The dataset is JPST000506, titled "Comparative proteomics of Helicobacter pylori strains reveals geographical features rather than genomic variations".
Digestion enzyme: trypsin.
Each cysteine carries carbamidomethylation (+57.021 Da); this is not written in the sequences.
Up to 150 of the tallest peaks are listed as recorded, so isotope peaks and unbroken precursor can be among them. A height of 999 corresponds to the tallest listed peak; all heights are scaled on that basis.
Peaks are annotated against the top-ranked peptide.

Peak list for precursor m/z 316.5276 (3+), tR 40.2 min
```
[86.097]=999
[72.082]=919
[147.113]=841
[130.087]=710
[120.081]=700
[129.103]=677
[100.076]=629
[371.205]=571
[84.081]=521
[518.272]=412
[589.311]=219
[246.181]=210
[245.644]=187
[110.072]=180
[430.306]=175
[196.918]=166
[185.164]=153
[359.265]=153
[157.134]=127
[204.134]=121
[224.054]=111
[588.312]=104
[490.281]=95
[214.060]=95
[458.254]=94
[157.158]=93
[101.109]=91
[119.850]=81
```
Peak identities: {"147.113": "y1 +K", "246.181": "y2 +V", "359.265": "y3 +L", "430.306": "y4 +A", "371.205": "b3 +VRD", "518.272": "b4 +F", "589.311": "b5 +A", "129.103": "y1-18", "130.087": "y1-17", "120.081": "b2-17^2+", "490.281": "a4", "72.082": "Imm-V", "84.081": "Imm-K-17", "86.097": "Imm-L/I", "101.109": "Imm-K"}
Sequence: VRDFALVK
How sure: 99%
PTMs: none
Precursor error: +1.0 ppm
Share of listed intensity explained: 77%
Bonds covered: 5 of 7
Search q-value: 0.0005
Organism: Helicobacter pylori
Residues the ladder does not order: V1-D3